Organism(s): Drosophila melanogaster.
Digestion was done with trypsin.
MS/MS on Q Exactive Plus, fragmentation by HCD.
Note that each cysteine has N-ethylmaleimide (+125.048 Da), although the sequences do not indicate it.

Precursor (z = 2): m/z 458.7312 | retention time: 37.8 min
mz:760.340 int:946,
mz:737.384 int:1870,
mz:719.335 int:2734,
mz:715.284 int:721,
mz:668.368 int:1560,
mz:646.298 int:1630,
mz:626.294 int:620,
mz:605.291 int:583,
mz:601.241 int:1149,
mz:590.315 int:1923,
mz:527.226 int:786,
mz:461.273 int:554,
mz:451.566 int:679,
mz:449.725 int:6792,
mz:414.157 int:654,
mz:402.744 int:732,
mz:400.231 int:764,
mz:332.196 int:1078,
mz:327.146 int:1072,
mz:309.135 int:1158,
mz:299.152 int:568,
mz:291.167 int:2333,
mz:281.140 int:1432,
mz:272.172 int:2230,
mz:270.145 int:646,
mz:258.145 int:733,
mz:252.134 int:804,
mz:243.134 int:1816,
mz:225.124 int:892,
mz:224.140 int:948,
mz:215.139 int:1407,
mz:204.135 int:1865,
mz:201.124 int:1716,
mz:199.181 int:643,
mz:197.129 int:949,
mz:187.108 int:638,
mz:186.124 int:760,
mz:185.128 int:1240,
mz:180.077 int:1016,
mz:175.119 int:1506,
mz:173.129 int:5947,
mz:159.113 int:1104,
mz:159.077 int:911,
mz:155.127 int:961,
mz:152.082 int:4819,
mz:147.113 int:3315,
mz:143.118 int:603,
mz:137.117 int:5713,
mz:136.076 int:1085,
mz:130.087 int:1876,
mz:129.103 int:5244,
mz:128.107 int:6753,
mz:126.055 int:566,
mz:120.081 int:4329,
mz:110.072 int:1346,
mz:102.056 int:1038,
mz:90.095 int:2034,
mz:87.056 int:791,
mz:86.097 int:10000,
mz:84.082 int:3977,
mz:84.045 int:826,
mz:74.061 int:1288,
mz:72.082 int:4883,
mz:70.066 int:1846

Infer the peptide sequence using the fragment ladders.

Given a precursor m/z of 458.7312 and a charge of 2+, the neutral mass equals 915.448 Da.

y ladder, read from the C-terminal end, beginning with water plus a proton (19.018):
y1 147.113: +128.095 = K
y2 204.135: +57.022 = G
y3 291.167: +87.032 = S
y5 461.273: +170.106 = a gap, perhaps A + V, or G + L/I
y6 590.315: +129.042 = E
y7 737.384: +147.069 = F
From the final y ion to the whole peptide (MH+): 179.07 = H with the terminal +42.01

Starting from a proton (1.007), the b series reads from the N-terminus:
b1 180.077: +179.070 = H with the terminal +42.01
b2 327.146: +147.069 = F
b4 527.226: +200.080 = a gap, perhaps A + E
b5 626.294: +99.068 = V
Difference between MH+ less water and the last b ion: 272.15 = unidentified residues

From b 527.226, y 461.273 and the neutral mass: 71.04 = A

Assigned peptide (+42.01)-HFEAVSGK, theoretical mass 915.445 Da.

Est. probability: 90%
What each peak is:
ion	m/z
y1	147.113
y2	204.135
y3	291.167
y5	461.273
y6	590.315
y7	737.384
b1	180.077
b2	327.146
b4	527.226
b5	626.294
y1-H2O	129.103
y1-NH3	130.087
y2-H2O	186.124
y2-NH3	187.108
b2-H2O	309.135
a1	152.082
a2	299.152
precursor-H2O++	449.725
AVS internal	258.145
imm V	72.082
imm E-H2O	84.045
imm K-NH3	84.082
imm E	102.056
imm H	110.072
imm F	120.081